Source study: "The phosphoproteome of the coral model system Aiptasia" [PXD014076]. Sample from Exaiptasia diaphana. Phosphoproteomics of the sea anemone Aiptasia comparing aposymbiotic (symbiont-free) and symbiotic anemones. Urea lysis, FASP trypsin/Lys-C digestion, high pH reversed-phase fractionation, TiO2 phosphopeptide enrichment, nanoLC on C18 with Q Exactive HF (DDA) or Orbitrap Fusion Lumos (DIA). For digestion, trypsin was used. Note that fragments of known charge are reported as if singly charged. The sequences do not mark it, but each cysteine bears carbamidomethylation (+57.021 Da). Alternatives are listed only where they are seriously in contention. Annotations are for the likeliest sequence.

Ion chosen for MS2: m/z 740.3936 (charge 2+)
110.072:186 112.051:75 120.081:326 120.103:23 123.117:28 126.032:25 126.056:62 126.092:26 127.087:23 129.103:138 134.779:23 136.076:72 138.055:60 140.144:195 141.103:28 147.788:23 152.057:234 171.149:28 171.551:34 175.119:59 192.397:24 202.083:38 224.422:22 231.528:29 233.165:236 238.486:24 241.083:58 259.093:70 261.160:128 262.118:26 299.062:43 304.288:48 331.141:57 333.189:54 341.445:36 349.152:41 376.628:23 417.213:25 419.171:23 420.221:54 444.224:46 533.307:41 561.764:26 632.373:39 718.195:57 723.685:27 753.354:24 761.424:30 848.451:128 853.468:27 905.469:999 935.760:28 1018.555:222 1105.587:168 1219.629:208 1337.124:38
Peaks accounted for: y1 (175.12) | y3 (333.19) | y4 (420.22) | y5 (533.31) | y6 (632.37) | y8 (848.45) | y9 (905.47) | y10 (1018.56) | y11 (1105.59) | y12 (1219.63) | b2 (261.16) | b4-H2O (444.22) | a2 (233.17) | NS internal (202.08) | FN internal (262.12) | FNS-H2O internal (331.14) | FNS internal (349.15) | imm(F) (120.08)
Match: IFNSLGSEVLSSAR (0.99)
PTMs: none; Calculated monoisotopic mass: 1478.7729 Da; Mass error: -0.2 ppm; Share of listed intensity explained: 59%; Bonds covered: 10 of 13; Source protein: Uncharacterized protein (A0A913XDD7); Precursor neutral mass: 1478.773 Da; Order taken from the database: I1-F2, S7-E8, S12-A13